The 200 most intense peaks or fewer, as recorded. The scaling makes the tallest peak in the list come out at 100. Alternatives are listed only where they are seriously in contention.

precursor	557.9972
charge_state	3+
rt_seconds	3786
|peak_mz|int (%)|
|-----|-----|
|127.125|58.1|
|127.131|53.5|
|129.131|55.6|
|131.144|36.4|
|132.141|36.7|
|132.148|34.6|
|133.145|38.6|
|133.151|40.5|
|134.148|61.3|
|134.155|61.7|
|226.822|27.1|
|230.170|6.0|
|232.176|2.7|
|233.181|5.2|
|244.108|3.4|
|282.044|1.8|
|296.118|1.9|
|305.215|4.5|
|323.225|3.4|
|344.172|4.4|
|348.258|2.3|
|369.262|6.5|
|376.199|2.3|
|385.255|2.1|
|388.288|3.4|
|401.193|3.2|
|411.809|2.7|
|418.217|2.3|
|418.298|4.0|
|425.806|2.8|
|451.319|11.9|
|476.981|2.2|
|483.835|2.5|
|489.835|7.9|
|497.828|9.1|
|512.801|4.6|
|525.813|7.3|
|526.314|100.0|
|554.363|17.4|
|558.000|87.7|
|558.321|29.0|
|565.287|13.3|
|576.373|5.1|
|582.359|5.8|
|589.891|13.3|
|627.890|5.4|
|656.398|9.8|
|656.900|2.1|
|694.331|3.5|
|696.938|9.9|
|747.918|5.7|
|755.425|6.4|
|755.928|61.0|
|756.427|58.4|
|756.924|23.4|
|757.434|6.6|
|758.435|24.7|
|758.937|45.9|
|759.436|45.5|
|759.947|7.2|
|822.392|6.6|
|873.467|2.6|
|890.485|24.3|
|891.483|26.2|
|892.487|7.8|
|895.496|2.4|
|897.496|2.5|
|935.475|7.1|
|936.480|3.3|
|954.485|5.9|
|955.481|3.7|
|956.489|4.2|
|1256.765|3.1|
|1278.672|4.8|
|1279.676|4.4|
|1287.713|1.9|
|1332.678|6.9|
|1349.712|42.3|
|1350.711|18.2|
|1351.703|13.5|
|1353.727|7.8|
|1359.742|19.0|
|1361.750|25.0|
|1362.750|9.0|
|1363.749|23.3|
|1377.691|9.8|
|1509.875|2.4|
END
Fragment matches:
ion	m/z
y3 +GWR	418.217
y4 +F	565.287
y5 +E	694.331
y6 +Q	822.392
y7 +I	935.475
b1 2+ +(+304.21)-K(+304.21)	369.262
b2 2+ +I	425.806
b3 2+ +Q	489.835
b4 2+ +E	554.363
b5 2+ +F	627.890
b6 2+ +G	656.398
y2-NH3	344.172
y3-NH3	401.193
precursor 3+	558.000
intact tag	305.215
reporter ion	127.125
reporter ion	127.131
reporter ion	129.131
reporter ion	131.144
reporter ion	132.141
reporter ion	132.148
reporter ion	133.145
reporter ion	133.151
reporter ion	134.148
reporter ion	134.155
b6 2+ isotope	656.900
y7 isotope	936.480
Call: (+304.21)-K(+304.21)IQEFGWR
Est. probability: 70%
Next best: (+304.21)-K(+304.21)LQEFGWR - 20%

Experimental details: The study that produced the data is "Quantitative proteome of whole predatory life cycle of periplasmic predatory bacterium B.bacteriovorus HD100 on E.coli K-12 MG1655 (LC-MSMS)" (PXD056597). The biological source of the sample is Bdellovibrio bacteriovorus HD100. Sample conditions: strain: HD100 and K-12 MG1655; material: cell pellet; genotype: wild type; medium: Ca/HEPES buffer. For digestion, trypsin was used. Data acquired on Orbitrap Fusion Lumos.